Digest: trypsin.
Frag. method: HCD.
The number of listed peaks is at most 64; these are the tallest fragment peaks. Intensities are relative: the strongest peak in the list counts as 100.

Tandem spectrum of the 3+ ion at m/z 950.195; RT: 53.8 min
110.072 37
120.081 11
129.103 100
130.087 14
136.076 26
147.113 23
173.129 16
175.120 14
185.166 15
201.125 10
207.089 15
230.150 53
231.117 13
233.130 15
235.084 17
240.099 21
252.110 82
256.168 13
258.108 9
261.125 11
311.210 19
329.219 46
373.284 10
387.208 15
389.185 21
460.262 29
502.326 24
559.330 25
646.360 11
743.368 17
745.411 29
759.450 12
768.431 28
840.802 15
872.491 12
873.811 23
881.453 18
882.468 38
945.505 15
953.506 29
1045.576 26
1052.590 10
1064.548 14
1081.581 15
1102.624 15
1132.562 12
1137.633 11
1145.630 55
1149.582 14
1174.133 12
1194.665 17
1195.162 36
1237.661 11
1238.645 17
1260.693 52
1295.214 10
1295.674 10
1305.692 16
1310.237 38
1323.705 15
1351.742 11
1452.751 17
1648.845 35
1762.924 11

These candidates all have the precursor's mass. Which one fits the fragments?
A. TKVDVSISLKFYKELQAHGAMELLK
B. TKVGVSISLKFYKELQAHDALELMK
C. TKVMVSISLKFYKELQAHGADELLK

Which one? C, TKVMVSISLKFYKELQAHGADELLK.

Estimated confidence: high, 99%
Peak annotations: 129.103 y1-H2O, 1145.630 y20 2+, 230.150 b2, 1260.693 y22 2+, 329.219 b3, 1310.237 y23 2+, 882.468 y8, 110.072 imm H, 1195.162 y21 2+, 745.411 y7, 460.262 b4, 953.506 y9, 136.076 imm Y, 1045.576 y18 2+, 559.330 b5, 502.326 y4, 147.113 y1, 873.811 y23 3+, 311.210 b3-H2O, 881.453 y15 2+, 1194.665 y11, 1238.645 b22 2+, 173.129 internal-SI-CO, 1305.692 y12-H2O, 1323.705 y12, 1081.581 y10, 945.505 y16 2+, 1064.548 y10-NH3, 130.087 y1-NH3, 231.117 internal-VM, 759.450 b7, 1174.133 b21 2+, 120.081 imm F, 1351.742 b24 2+, 646.360 b6, 1295.214 b23 2+, 201.125 internal-SI, 373.284 y3, 1052.590 b18 2+